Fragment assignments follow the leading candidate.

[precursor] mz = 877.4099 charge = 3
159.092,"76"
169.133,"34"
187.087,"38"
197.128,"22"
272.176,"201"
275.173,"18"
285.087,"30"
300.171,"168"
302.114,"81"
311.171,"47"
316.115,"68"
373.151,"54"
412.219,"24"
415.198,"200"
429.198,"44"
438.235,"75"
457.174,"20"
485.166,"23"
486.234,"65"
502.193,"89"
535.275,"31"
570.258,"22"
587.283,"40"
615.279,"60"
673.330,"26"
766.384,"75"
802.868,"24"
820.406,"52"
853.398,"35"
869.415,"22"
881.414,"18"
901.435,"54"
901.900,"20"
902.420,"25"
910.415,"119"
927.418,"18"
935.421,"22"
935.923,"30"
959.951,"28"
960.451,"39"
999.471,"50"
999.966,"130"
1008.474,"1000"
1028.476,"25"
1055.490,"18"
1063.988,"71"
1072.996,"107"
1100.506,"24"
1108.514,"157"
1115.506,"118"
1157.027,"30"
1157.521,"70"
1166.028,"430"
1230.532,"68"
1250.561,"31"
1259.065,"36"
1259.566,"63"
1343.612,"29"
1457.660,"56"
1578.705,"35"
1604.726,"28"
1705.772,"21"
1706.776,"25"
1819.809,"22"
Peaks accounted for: 275.173 -> y2 +QK, 438.235 -> y3 +Y, 766.384 -> y6 +RGD, 881.414 -> y7 +D, 1028.476 -> y8 +F, 1115.506 -> y9 +S, 1230.532 -> y10 +D, 1343.612 -> y11 +L, 1457.660 -> y12 +N, 1604.726 -> y13 +F, 802.868 -> y13^2, 1705.772 -> y14 +T, 853.398 -> y14^2, 1819.809 -> y15 +N, 910.415 -> y15^2, 959.951 -> y16^2 +V, 1008.474 -> y17^2 +P, 1072.996 -> y18^2 +E, 1108.514 -> y19^2 +A, 1166.028 -> y20^2 +D, 1259.065 -> y21^2 +W, 300.171 -> b2 +IW, 415.198 -> b3 +D, 486.234 -> b4 +A, 615.279 -> b5 +E, 901.900 -> y15-NH3^2, 999.471 -> y17-H2O^2, 999.966 -> y17-NH3^2, 1063.988 -> y18-H2O^2, 1157.027 -> y20-H2O^2, 1157.521 -> y20-NH3^2, 1250.561 -> y21-NH3^2, 272.176 -> a2, 587.283 -> a5, 169.133 -> internal-PV-CO, 197.128 -> internal-PV, 302.114 -> internal-WD, 311.171 -> internal-PVN, 316.115 -> internal-DAE, 373.151 -> internal-WDA, 412.219 -> internal-PVNT, 502.193 -> internal-WDAE, 673.330 -> internal-PVNTFN, 159.092 -> immonium W, 960.451 -> y16^2 iso1, 1259.566 -> y21^2 iso1, 1706.776 -> y14 iso1
Putative peptide: IWDAEPVNTFNLDSFDRGDYQK, secure, 99%
Molecular formula: C118H168N30O39 | Calculated mass: 2629.2085 Da | Error: -0.2 ppm | Cleavages seen: 18 of 21 | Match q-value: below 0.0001

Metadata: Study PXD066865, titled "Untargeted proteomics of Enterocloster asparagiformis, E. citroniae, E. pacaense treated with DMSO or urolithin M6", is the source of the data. Recorded for this sample: material: cell lysate; treatment: vehicle (DMSO); time: 4 h. Digestion was done with trypsin. Instrument used: Orbitrap Fusion.